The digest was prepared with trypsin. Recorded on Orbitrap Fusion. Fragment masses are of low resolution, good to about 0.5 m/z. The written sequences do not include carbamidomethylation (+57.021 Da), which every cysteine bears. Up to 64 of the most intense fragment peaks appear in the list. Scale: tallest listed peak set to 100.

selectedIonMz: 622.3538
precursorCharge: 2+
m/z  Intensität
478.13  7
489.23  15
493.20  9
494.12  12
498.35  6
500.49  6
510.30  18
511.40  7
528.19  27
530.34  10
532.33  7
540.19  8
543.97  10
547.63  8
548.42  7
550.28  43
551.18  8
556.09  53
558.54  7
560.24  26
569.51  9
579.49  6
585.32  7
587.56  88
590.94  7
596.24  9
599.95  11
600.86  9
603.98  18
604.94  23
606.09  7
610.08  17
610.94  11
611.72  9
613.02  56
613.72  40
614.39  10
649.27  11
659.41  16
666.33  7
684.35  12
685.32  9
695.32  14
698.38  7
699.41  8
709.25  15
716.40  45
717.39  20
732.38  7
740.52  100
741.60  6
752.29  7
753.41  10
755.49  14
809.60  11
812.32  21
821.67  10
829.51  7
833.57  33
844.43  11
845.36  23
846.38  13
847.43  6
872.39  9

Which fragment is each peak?
- y4, 489.23
- y5, 560.24
- y6, 659.41
- y7, 716.40
- y8, 829.51
- b5, 528.19
- b6, 585.32
- b7, 684.35
- b8, 755.49
- y7-18, 698.38
- y7-17, 699.41
- b5-18, 510.30
- b7-18, 666.33
- parent-18^2+, 613.02
- b5-18 13C, 511.40
- y7 13C, 717.39

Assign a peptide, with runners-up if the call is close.
ALETLGVANSLR
Est. probability: 0.99

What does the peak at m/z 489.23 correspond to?
That's y4 at m/z 489.23, in other words the last 4 residues (NSLR), charge 1+.

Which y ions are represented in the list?
y4, y5, y6, y7 and y8.

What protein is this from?
FAD-binding domain-containing protein (KP509_09G055700, A0A8T2U4T6), residues 136 to 147.